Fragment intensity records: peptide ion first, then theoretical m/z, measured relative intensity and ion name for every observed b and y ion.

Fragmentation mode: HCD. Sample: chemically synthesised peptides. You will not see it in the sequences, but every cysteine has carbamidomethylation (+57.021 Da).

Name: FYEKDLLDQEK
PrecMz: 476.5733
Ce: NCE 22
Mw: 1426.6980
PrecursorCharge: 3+
# m/z,Rel. Int.,ion
147.11,2,y1
202.61,1,y3++
260.12,3,y4++
276.16,2,y2
284.64,1,b4++
311.14,14,b2
316.67,7,y5++
342.16,3,b5++
373.21,1,y6++
398.70,5,b6++
404.21,7,y3
440.18,2,b3
455.24,5,b7++
494.77,10,y8++
512.75,3,b8++
519.24,54,y4
559.29,91,y9++
568.28,1,b4
576.78,1,b9++
632.33,24,y5
640.82,100,y10++
683.30,6,b5
745.41,3,y6
796.39,21,b6
860.44,7,y7
909.47,1,b7
988.53,1,y8
1024.50,1,b8
END

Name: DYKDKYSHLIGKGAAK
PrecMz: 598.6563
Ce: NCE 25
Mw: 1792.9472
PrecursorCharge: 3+
# m/z,Rel. Int.,ion
147.11,38,y1
379.25,19,y8++
447.78,11,y9++
519.24,42,b8++
531.32,40,y6
572.83,14,y11++
575.78,100,b9++
632.32,44,b10++
644.41,74,y7
694.39,65,y13++
757.49,26,y8
758.44,75,y14++
788.91,14,b14++
824.43,40,b15++
END

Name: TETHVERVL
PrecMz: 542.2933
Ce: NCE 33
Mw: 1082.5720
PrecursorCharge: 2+
# m/z,Rel. Int.,ion
132.10,3,y1
231.10,42,b2
231.17,2,y2
332.15,6,b3
376.72,86,y6++
387.27,15,y3
427.25,68,y7++
469.20,17,b4
476.75,10,b8++
491.77,9,y8++
516.31,53,y4
568.27,8,b5
615.38,100,y5
697.32,3,b6
752.44,56,y6
853.49,62,y7
982.53,3,y8
END

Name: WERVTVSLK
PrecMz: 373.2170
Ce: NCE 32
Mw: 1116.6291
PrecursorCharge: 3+
# m/z,Rel. Int.,ion
147.11,100,y1
260.20,27,y2
286.15,7,b4++
347.23,27,y3
401.76,11,y7++
446.30,8,y4
466.28,57,y8++
472.23,5,b3
486.27,12,b8++
547.34,5,y5
571.30,2,b4
646.41,5,y6
771.41,2,b6
858.45,4,b7
END

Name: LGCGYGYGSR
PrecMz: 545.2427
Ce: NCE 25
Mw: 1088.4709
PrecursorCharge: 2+
# m/z,Rel. Int.,ion
171.11,13,b2
175.12,2,y1
262.15,3,y2
319.17,18,y3
331.14,30,b3
351.66,1,y6++
380.17,1,y7++
388.16,7,b4
460.19,100,y8++
482.24,12,y4
488.70,14,y9++
539.26,69,y5
551.23,10,b5
608.25,2,b6
702.32,25,y6
759.34,68,y7
771.31,2,b7
828.33,1,b8
915.37,1,b9
919.37,19,y8
976.39,41,y9
END

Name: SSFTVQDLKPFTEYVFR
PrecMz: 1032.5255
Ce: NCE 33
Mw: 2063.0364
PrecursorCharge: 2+
# m/z,Rel. Int.,ion
175.07,3,b2
175.12,13,y1
322.14,8,b3
322.19,5,y2
421.26,3,y3
423.19,24,b4
522.26,7,b5
529.77,2,y8++
584.32,10,y4
593.82,2,y9++
650.31,2,b6
707.87,1,y11++
713.36,3,y5
765.34,8,b7
771.90,3,y12++
814.41,5,y6
821.44,4,y13++
871.96,4,y14++
878.43,2,b8
945.49,3,y15++
961.48,4,y7
989.01,1,y16++
1058.53,100,y8
1103.57,1,b10
1186.63,24,y9
1299.71,16,y10
1414.74,17,y11
1480.73,1,b13
1542.80,15,y12
1641.86,4,y13
1742.86,2,b15
1742.91,2,y14
END

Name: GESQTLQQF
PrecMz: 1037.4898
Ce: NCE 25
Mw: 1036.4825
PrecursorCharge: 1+
# m/z,Rel. Int.,ion
166.09,16,y1
187.07,9,b2
274.10,7,b3
294.14,44,y2
402.16,19,b4
422.20,98,y3
503.21,47,b5
535.29,35,y4
616.29,100,b6
636.34,32,y5
744.35,94,b7
764.39,9,y6
851.43,14,y7
872.41,81,b8
END

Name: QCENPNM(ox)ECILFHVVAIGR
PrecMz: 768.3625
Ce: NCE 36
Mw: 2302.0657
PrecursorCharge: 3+
# m/z,Rel. Int.,ion
175.12,35,y1
232.14,29,y2
289.10,18,b2
345.22,15,y3
376.23,23,y7++
416.26,46,y4
418.14,6,b3
449.77,11,y8++
515.33,86,y5
532.18,3,b4
614.40,83,y6
642.87,6,y11++
707.39,4,y12++
751.46,100,y7
886.45,15,y15++
898.53,86,y8
1011.61,78,y9
1124.69,17,y10
1284.72,22,y11
1413.77,16,y12
END